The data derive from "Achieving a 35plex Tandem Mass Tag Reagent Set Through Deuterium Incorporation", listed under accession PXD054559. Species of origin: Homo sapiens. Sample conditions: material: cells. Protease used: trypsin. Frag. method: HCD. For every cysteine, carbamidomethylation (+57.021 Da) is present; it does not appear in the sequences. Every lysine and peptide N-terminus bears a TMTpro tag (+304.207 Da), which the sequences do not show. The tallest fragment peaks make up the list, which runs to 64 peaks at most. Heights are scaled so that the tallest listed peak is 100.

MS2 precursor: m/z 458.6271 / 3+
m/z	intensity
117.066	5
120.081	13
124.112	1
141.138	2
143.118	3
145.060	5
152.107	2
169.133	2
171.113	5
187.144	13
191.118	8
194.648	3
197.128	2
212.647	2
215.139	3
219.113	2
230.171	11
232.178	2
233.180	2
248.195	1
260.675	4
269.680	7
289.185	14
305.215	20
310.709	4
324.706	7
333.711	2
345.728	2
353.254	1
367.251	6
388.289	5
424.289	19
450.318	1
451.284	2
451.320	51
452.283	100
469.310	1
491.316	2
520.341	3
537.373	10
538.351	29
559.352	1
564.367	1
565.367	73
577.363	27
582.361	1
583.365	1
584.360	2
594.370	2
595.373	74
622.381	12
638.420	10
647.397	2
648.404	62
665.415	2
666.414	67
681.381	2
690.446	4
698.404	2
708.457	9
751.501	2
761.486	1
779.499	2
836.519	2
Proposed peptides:
  FLTLGSK	99%
Modifications: only the fixed ones
Molecular formula: C52[13C]14H110N10[15N]4O16
Theoretical neutral mass: 1372.8575 Da
Error: +1.4 ppm
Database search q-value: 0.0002
Measured neutral mass: 1372.859 Da
Assigned peaks:
mz,ion
117.066,int(GS-28)
120.081,imm. F
143.118,int(LG-28)
145.060,int(GS)
171.113,int(LG)
187.144,int(LT-28)
197.128,int(LT-18)
215.139,int(LT)
260.675,y2-18^2+
269.680,y2^2+
289.185,y3-18^2+
305.215,cleaved tag
345.728,y4-18^2+
424.289,a1
451.320,y1
452.283,b1
520.341,y2-18
537.373,a2
538.351,y2
565.367,b2
577.363,y3-18
595.373,y3
638.420,a3
648.404,b3-18
666.414,b3
690.446,y4-18
708.457,y4
751.501,a4
761.486,b4-18
779.499,b4
836.519,b5